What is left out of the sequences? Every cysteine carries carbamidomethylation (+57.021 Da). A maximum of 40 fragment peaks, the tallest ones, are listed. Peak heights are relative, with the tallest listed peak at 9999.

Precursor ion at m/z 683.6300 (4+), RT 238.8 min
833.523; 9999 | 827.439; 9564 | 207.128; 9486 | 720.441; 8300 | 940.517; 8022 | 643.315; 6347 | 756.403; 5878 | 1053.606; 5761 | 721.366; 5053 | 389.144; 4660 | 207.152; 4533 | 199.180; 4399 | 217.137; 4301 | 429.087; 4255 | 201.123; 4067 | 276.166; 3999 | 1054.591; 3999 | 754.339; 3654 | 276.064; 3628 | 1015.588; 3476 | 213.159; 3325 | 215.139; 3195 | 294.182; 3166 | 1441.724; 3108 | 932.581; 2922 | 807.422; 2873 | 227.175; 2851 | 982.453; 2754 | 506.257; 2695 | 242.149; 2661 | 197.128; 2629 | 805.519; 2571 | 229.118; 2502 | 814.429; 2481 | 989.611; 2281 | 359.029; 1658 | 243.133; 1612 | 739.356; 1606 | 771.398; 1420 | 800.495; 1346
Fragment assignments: 276.166 [y2], 506.257 [y4], 643.315 [y5], 756.403 [y6], 827.439 [y7], 940.517 [y8], 1053.606 [y9], 1441.724 [y12], 721.366 [y12++], 814.429 [y14++], 213.159 [b2], 720.441 [b7], 833.523 [b8], 932.581 [b9], 989.611 [b10], 199.180 [LL-CO internal], 201.123 [SL internal], 227.175 [LL internal], 229.118 [DI internal], 276.064 [CD internal]
Best match: VLLHSLGLVGNSVCDILLALHTETR at M+1
Chance of being right: 0.85
Molecular formula: C120H204N34O36S; Theoretical neutral mass: 2729.4898 Da; Cleavages seen: 14 of 24; Stretches of unproven order: V1-L2, L3-G7, S12-V13, C14-I16, T22-E23, T24-R25

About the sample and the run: The origin of the sample is Homo sapiens. Recorded for this sample: strain: OVISE; material: cultured cells; genotype: ARID1A mutant with tet-inducible wild-type ARID1A; treatment: doxycycline (ARID1A induction); dose: 1 µg/ml; time: 96 h; medium: RPMI 1640 with 10% fetal calf serum. Enzymatic digestion was performed using trypsin. These are HCD spectra.